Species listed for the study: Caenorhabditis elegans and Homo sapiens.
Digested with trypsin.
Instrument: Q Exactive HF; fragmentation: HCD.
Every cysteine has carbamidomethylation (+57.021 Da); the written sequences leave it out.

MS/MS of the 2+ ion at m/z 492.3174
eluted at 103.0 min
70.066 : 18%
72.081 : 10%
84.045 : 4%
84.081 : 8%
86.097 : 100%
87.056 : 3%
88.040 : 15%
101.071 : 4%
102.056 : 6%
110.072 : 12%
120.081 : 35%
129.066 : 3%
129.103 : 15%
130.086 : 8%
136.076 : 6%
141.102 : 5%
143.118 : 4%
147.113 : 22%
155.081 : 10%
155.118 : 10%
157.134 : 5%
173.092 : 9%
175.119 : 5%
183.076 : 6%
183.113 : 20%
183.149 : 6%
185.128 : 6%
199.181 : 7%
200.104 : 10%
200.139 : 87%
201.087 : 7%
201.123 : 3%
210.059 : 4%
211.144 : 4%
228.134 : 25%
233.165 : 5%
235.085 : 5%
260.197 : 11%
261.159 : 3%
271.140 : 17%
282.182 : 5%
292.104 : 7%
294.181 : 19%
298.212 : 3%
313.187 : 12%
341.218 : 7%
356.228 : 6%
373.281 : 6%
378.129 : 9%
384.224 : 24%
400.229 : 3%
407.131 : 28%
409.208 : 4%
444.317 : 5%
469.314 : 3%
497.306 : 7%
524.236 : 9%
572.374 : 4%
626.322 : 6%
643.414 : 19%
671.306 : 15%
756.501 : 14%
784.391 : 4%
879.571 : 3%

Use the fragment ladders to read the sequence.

The precursor at m/z 492.3174 with charge 2+ has a neutral mass of 982.620 Da.

The y ladder begins at 19.018 (water plus a proton) and is read from the C-terminus:
y1 147.113: +128.095 = K
y2 260.197: +113.084 = L/I
y3 373.281: +113.084 = L/I
y4 444.317: +71.036 = A
y5 572.374: +128.057 = Q
y6 643.414: +71.040 = A
y7 756.501: +113.087 = L/I
Gap between the last y ion and the whole peptide (MH+): 227.13 = a gap that may be A + R, or L/I + N, or Q + V (this step gives no order)

Here is the b series, read from the N-terminus and starting from a proton (1.007):
b2 228.134: +227.127 = a gap that may be A + R, or L/I + N, or Q + V (this step gives no order)
b3 341.218: +113.084 = L/I

Result: [227.127]LAQALLK, incomplete where a mass is shown. L = Leu or Ile.

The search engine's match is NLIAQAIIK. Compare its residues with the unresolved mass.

The gap of 227.127 is NL, calculated 227.127.
Its calculated mass is 982.618 Da, and the precursor gives 982.620.

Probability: 0.99
Annotation: imm. Q-NH3 84.05; imm. K-NH3 84.08; imm. L/I 86.10; a1 87.06; imm. Q 101.07; y1-H2O 129.10; y1-NH3 130.09; y1 147.11; internal IA-CO 157.13; internal IA 185.13; internal AQ 200.10; a2 200.14; b2 228.13; y2 260.20; internal AQA 271.14; internal LIA 298.21; internal IAQ 313.19; b3 341.22; y3 373.28; internal IAQA 384.22; y4 444.32; y5 572.37; y6 643.41; y7 756.50